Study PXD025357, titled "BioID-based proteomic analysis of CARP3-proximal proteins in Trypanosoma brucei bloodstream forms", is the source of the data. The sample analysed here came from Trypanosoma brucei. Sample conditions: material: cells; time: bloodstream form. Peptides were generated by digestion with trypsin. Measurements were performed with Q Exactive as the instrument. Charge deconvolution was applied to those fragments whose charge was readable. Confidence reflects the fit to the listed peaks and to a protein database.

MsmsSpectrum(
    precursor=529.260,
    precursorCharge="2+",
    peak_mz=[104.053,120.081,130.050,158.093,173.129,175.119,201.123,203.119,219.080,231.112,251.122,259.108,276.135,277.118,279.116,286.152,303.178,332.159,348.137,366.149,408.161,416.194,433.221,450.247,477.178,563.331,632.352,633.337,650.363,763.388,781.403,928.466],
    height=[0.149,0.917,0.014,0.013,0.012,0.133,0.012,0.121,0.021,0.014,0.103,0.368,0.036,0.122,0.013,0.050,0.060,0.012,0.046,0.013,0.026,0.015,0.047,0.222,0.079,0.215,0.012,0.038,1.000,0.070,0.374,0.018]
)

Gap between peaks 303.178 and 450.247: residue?
The gap is 147.069, which matches phenylalanine (F), residue mass 147.068.

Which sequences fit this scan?
(+42.01)-SFMSLFQR
Conf.: 99%

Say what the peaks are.
| m/z | ion |
|---|---|
| 650.363 | y5 |
| 120.081 | immonium F |
| 781.403 | y6 |
| 259.108 | b2-H2O |
| 450.247 | y3 |
| 563.331 | y4 |
| 104.053 | immonium M |
| 175.119 | y1 |
| 277.118 | b2 |
| 251.122 | internal FM-CO |
| 477.178 | b4-H2O |
| 763.388 | y6-H2O |
| 303.178 | y2 |
| 286.152 | y2-NH3 |
| 433.221 | y3-NH3 |
| 348.137 | internal FMS-H2O |
| 633.337 | y5-NH3 |
| 276.135 | internal FQ |
| 408.161 | b3 |
| 219.080 | internal MS |
| 928.466 | y7 |
| 130.050 | b1 |
| 158.093 | y1-NH3 |
| 366.149 | internal FMS |
| 279.116 | internal FM |
| 201.123 | internal SL |
| 632.352 | y5-H2O |
| 173.129 | internal SL-CO |

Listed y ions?
y1, y2, y3, y4, y5, y6 and y7.

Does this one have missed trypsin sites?
No site was missed.

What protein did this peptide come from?
Uncharacterized protein (Tb11.18.0015, Q386U8), residues 2 to 9.